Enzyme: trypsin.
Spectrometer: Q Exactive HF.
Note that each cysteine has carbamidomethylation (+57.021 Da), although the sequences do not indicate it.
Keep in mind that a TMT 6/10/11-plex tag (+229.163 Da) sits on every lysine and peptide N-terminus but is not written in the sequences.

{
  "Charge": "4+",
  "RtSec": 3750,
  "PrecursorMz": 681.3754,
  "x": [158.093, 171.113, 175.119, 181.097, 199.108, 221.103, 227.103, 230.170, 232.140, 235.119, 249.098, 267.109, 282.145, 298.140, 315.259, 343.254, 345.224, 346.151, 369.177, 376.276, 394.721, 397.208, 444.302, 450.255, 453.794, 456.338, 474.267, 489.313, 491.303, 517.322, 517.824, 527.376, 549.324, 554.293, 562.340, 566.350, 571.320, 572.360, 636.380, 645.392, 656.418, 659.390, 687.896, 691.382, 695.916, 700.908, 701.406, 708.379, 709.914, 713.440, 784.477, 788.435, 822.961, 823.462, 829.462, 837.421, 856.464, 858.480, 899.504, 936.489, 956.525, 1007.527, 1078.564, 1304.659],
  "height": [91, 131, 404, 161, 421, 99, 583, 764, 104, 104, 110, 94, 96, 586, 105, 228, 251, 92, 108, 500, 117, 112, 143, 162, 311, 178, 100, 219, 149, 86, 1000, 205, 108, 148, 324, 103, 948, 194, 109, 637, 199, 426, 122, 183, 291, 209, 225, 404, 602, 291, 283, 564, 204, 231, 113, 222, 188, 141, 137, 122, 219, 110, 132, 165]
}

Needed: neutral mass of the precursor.
Applying (m/z − 1.00728) × 4 yields 2721.472 Da.

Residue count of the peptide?
21 amino acid residues.

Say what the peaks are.
y1 (175.119), y3 (345.224), y4 (474.267), y5 (571.320), y6 (708.379), y7 (837.421), y8 (936.489), y9 (1007.527), y10 (1078.564), y12 (1304.659), b2 (450.255), b3 (549.324), b4^2+ (453.794), b5^2+ (489.313), b6^2+ (517.824), b7^2+ (566.350), b8^2+ (659.390), b9^2+ (709.914), b11^2+ (822.961), b12^2+ (858.480), y1-NH3 (158.093), y5-NH3 (554.293), b9-H2O^2+ (700.908), b9-NH3^2+ (701.406), internal AV (171.113), internal TP-H2O (181.097), internal TP (199.108), internal PE (227.103), internal HP (235.119), internal EH-H2O (249.098), internal EH (267.109), internal PEA (298.140), internal PEAA (369.177), internal PEAV (397.208), whole tag (230.170), b11^2+ 13C (823.462)

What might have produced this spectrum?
{"GYVKAGPWTPEAAVEHPEAVR": 0.99}